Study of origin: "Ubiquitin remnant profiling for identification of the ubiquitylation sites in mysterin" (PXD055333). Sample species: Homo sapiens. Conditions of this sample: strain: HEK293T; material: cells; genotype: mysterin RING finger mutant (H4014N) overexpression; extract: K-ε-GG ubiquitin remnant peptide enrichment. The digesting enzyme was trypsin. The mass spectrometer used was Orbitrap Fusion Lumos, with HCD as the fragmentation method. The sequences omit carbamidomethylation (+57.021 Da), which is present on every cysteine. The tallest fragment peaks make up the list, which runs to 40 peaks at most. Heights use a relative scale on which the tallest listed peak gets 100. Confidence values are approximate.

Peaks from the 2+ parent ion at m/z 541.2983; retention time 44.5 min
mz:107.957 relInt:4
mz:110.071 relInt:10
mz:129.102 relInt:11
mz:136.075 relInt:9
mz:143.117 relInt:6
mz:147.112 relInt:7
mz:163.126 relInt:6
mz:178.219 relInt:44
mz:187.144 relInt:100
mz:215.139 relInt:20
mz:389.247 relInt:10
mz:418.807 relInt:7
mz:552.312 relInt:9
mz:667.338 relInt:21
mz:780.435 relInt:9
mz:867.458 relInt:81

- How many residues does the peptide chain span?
  The peptide is 8 residues long.

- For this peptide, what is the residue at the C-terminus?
  K (lysine).

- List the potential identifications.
  TISLDYK[+114.0429]K - secure, 99%

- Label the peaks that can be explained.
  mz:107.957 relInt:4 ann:?
mz:110.071 relInt:10 ann:?
mz:129.102 relInt:11 ann:y(1)-H2O
mz:136.075 relInt:9 ann:immonium Y
mz:143.117 relInt:6 ann:?
mz:147.112 relInt:7 ann:y(1)
mz:163.126 relInt:6 ann:?
mz:178.219 relInt:44 ann:?
mz:187.144 relInt:100 ann:a(2)
mz:215.139 relInt:20 ann:b(2)
mz:389.247 relInt:10 ann:y(2)
mz:418.807 relInt:7 ann:?
mz:552.312 relInt:9 ann:y(3)
mz:667.338 relInt:21 ann:y(4)
mz:780.435 relInt:9 ann:y(5)
mz:867.458 relInt:81 ann:y(6)

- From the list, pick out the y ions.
  y1, y2, y3, y4, y5 and y6.

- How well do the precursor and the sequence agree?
  With a calculated m/z of 541.2980, the error comes to +0.5 ppm.

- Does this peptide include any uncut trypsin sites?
  No, none.